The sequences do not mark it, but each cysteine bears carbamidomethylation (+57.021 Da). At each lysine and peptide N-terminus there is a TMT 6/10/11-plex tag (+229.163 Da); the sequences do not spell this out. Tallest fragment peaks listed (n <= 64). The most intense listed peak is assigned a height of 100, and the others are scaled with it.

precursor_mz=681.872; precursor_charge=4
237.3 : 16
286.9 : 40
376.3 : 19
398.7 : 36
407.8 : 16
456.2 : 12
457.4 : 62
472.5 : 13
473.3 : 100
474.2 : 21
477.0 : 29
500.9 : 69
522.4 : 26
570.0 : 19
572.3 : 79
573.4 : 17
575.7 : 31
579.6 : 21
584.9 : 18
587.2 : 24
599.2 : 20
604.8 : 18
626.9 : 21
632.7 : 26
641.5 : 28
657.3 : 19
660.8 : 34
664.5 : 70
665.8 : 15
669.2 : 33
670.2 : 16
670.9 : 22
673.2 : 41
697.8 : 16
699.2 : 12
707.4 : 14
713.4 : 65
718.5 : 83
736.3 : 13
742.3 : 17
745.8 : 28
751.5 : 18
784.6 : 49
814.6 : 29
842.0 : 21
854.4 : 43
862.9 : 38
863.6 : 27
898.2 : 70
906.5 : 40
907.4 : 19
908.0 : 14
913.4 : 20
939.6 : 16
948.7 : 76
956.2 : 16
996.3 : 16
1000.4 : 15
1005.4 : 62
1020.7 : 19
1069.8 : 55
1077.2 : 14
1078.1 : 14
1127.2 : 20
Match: TLILNCVNPDNENSPEIPVK
Confidence: 0.90
Monoisotopic mass: 2723.4570 Da
Cleavages seen: 5 of 19
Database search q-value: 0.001
Neutral mass: 2723.459 Da
Residues the ladder does not order: T1-P9, D10-P15, P18-V19
Annotation:
376.3 y1 +K
572.3 y3 +PV
286.9 y3^2
814.6 y5 +EI
407.8 y5^2
736.3 y11^2
956.2 b15^2
1020.7 b16^2 +E
1077.2 b17^2 +I
457.4 y2-H2O
784.6 b5 or y12^2
573.4 y3 isotope

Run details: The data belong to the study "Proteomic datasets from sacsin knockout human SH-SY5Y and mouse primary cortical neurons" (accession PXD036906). Taxonomy: Mus musculus. Proteolysis: trypsin. Method used for fragmentation: CID. Low-resolution MS/MS; allow 0.5 m/z on fragment masses.